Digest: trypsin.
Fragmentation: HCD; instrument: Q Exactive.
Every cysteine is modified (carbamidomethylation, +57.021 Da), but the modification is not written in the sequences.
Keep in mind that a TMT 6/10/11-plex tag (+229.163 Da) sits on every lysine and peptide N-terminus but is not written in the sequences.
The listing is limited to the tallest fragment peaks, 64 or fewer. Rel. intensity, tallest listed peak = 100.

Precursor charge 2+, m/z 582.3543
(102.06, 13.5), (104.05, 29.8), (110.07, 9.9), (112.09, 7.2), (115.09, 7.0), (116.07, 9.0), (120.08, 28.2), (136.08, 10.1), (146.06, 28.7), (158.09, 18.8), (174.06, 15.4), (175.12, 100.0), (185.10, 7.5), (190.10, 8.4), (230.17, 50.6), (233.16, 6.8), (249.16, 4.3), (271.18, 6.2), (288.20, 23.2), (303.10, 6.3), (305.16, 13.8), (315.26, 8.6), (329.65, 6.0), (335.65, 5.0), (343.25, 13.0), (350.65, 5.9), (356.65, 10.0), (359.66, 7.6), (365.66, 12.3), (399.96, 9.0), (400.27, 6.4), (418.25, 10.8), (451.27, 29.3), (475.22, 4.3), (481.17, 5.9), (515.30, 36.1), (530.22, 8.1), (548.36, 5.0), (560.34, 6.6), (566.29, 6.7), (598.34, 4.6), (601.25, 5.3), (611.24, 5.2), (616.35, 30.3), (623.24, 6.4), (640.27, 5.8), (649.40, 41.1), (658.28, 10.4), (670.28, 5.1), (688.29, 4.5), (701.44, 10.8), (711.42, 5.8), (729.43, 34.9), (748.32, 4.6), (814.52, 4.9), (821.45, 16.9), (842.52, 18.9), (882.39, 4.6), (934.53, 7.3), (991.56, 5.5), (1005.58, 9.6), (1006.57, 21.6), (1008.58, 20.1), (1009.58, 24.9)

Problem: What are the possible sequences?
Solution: IGDTILFR
Probability: 99%
Runners-up: none

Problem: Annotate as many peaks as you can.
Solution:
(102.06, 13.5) ?, (104.05, 29.8) ?, (110.07, 9.9) ?, (112.09, 7.2) Imm-R-NH3, (115.09, 7.0) ?, (116.07, 9.0) ?, (120.08, 28.2) Imm-F, (136.08, 10.1) ?, (146.06, 28.7) ?, (158.09, 18.8) y_1-NH3, (174.06, 15.4) ?, (175.12, 100.0) y_1, (185.10, 7.5) ?, (190.10, 8.4) ?, (230.17, 50.6) cleaved tag, (233.16, 6.8) ?, (249.16, 4.3) ?, (271.18, 6.2) ?, (288.20, 23.2) ?, (303.10, 6.3) ?, (305.16, 13.8) y_2-NH3, (315.26, 8.6) a_1, (329.65, 6.0) ?, (335.65, 5.0) ?, (343.25, 13.0) b_1, (350.65, 5.9) ?, (356.65, 10.0) ?, (359.66, 7.6) ?, (365.66, 12.3) ?, (399.96, 9.0) ?, (400.27, 6.4) b_2, (418.25, 10.8) y_3-NH3, (451.27, 29.3) ?, (475.22, 4.3) ?, (481.17, 5.9) ?, (515.30, 36.1) b_3, (530.22, 8.1) ?, (548.36, 5.0) y_4, (560.34, 6.6) ?, (566.29, 6.7) ?, (598.34, 4.6) b_4-H2O, (601.25, 5.3) ?, (611.24, 5.2) ?, (616.35, 30.3) b_4, (623.24, 6.4) ?, (640.27, 5.8) ?, (649.40, 41.1) y_5, (658.28, 10.4) ?, (670.28, 5.1) ?, (688.29, 4.5) ?, (701.44, 10.8) a_5, (711.42, 5.8) b_5-H2O, (729.43, 34.9) b_5, (748.32, 4.6) ?, (814.52, 4.9) a_6, (821.45, 16.9) y_7, (842.52, 18.9) b_6, (882.39, 4.6) ?, (934.53, 7.3) ?, (991.56, 5.5) ?, (1005.58, 9.6) ?, (1006.57, 21.6) ?, (1008.58, 20.1) ?, (1009.58, 24.9) ?

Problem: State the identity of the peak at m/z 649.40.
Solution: At m/z 649.40 the ion is y_5, which denotes the last 5 residues (TILFR), charge 1+.

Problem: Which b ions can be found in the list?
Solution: b1, b2, b3, b4, b5 and b6.

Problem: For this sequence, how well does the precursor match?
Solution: Theoretical m/z 582.3529; mass error +2.4 ppm.